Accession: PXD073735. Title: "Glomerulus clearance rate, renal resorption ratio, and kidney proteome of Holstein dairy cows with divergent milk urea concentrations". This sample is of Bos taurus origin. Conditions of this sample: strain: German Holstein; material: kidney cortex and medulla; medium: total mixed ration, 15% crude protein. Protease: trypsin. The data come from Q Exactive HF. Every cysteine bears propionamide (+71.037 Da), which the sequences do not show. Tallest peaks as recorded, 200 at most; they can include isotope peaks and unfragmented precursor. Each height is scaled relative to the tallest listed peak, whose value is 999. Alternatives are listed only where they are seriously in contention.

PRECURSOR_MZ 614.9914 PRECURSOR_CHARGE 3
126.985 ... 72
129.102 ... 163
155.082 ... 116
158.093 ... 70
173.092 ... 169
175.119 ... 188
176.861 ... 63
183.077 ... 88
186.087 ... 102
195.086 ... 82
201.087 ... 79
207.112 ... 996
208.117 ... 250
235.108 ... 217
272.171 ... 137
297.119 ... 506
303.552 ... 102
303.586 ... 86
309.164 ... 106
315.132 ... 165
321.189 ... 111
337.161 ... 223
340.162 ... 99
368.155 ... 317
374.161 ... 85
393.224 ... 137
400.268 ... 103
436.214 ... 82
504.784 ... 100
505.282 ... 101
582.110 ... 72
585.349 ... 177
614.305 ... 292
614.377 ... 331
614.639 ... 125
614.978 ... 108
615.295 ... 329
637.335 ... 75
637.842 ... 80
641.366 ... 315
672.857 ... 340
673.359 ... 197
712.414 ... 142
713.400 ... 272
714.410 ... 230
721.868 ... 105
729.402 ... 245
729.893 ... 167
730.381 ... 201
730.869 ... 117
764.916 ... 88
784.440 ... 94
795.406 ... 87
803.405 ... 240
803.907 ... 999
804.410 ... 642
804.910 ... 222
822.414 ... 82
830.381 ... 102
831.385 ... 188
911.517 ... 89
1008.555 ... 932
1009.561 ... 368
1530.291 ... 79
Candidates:
1. EANALAAGHPAQAPAINAR	99%
Molecular formula: C78H127N27O25
Calculated monoisotopic mass: 1841.9496 Da
Precursor error: +1.5 ppm
Intensity explained: 38%
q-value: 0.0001
Residues the ladder does not order: E1-A2, A7-H9, A11-Q12, P14-A18
Labelled peaks: 175.119 [y1 +R], 641.366 [y6], 321.189 [y6++], 712.414 [y7 +A], 911.517 [y9 +AQ], 1008.555 [y10 +P], 504.784 [y10++], 637.335 [y13++ +AGH], 672.857 [y14++ +A], 729.402 [y15++ +L], 764.916 [y16++ +A], 201.087 [b2 +EA], 315.132 [b3 +N], 158.093 [y1-NH3], 183.077 [b2-H2O], 297.119 [b3-H2O], 368.155 [b4-H2O], 173.092 [a2], 337.161 [int AAGH], 505.282 [y10++ iso1], 637.842 [y13++ iso1], 673.359 [y14++ iso1], 1009.561 [y10 iso1]
Probably mixed in: SFFERYPEAGAGQKPR [z=3] - 235.108 [b2], 272.171 [y2], 400.268 [y3], 585.349 [y5], 713.400 [y7], 784.440 [y8], 830.381 [b6]